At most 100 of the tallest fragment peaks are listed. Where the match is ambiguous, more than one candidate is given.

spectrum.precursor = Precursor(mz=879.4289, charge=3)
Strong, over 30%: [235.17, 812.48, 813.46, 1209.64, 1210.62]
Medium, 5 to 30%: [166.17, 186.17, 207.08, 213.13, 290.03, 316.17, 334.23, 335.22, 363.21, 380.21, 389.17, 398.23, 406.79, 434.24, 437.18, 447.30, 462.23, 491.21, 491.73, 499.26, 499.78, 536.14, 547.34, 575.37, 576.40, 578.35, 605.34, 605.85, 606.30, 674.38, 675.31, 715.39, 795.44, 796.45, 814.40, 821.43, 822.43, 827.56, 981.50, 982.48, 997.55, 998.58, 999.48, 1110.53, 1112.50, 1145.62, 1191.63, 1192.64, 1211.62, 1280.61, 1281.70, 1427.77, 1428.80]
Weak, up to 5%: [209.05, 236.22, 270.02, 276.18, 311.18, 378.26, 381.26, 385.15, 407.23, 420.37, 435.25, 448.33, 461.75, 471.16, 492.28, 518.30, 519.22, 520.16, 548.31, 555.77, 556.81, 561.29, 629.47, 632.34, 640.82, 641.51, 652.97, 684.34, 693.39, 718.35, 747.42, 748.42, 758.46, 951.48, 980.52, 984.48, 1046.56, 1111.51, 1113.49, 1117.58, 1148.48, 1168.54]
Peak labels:
276.18 → y2
578.35 → y5
290.03 → y5^2
715.39 → y6
812.48 → y7
406.79 → y7^2
997.55 → y9
1112.50 → y10
1280.61 → y12
640.82 → y12^2
363.21 → b4
462.23 → b5
575.37 → b6
674.38 → b7
821.43 → b8
981.50 → b9
1110.53 → b10
555.77 → b10^2
561.29 → y5-17
795.44 → y7-17
980.52 → y9-17
1192.64 → y11-17
434.24 → a5
605.34 → b11^2 or y11^2
1209.64 → y11 or b11
1427.77 → y13 or b13
576.40 → b6 iso1
675.31 → b7 iso1
796.45 → y7-17 iso1
813.46 → y7 iso1
822.43 → b8 iso1
1111.51 → b10 iso1
1113.49 → y10 iso1
1281.70 → y12 iso1
Candidates, best first:
1. GAPHVLVM[Oxidation]C[Carbamidomethyl]EVFAPDGKPHSTNTR, probability 99%
Mods: oxidation on M8 and carbamidomethylation on C9
Chemical formula: C113H178N34O35S2
Explained intensity: 53%
Bond coverage: 14 of 23
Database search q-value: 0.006
Order not fixed by the main ion series: G1-H4, V11-F12, A13-P14, G16-K17, S20-N22, T23-R24

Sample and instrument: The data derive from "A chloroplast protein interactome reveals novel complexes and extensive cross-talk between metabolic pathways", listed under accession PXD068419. Sampled organism(s): Chlamydomonas reinhardtii. Experimental condition: material: cells; genotype: expressing Venus-3xFLAG-tagged chloroplast protein; treatment: anti-FLAG affinity purification; medium: TP medium, air bubbling, 150 umol photons m-2 s-1 light; extract: FLAG pull-down eluate, in-gel tryptic digest. The proteins underwent trypsin digestion. The mass spectrometer used for acquisition was Orbitrap Fusion Lumos. Fragment masses are of low resolution, good to about 0.5 m/z.